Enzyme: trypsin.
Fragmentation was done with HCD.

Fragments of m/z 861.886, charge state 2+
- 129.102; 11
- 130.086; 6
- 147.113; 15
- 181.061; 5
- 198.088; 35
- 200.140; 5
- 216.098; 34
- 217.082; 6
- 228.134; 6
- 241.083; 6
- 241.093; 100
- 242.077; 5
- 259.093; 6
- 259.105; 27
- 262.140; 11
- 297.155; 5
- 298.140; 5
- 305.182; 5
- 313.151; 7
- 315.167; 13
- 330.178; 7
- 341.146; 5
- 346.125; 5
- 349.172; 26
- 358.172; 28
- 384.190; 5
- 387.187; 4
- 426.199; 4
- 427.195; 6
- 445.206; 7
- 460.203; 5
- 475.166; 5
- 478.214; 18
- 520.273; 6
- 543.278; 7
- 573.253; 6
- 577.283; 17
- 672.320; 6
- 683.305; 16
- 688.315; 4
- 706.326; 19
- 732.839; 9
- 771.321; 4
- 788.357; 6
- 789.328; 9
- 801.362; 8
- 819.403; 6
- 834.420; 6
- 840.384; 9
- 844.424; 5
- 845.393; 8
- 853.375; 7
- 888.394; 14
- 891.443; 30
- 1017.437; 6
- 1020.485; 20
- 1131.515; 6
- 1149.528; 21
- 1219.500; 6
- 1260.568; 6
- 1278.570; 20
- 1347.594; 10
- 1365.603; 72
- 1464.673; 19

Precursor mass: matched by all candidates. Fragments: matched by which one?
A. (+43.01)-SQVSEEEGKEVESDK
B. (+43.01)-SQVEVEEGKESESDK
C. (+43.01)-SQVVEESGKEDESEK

A fits best. b and y ion matches: 18 for A, 10 for B and 7 for C.

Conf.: 99%
Peak labels: 147.113 (y1), 262.140 (y2), 349.172 (y3), 478.214 (y4), 577.283 (y5), 706.326 (y6), 834.420 (y7), 891.443 (y8), 1020.485 (y9), 1149.528 (y10), 1278.570 (y11), 1365.603 (y12), 683.305 (y12++), 1464.673 (y13), 732.839 (y13++), 259.105 (b2), 358.172 (b3), 445.206 (b4), 129.102 (y1-H2O), 130.086 (y1-NH3), 460.203 (y4-H2O), 688.315 (y6-H2O), 1131.515 (y10-H2O), 1260.568 (y11-H2O), 1347.594 (y12-H2O), 788.357 (y14-NH3++), 241.093 (b2-H2O), 242.077 (b2-NH3), 341.146 (b3-NH3), 427.195 (b4-H2O), 330.178 (a3), 853.375 (precursor-NH3++), 200.140 (internal QV-CO), 217.082 (internal SE), 228.134 (internal QV), 241.083 (internal EE-H2O), 259.093 (internal EE), 297.155 (internal QVS-H2O), 315.167 (internal QVS), 346.125 (internal SEE), 475.166 (internal SEEE)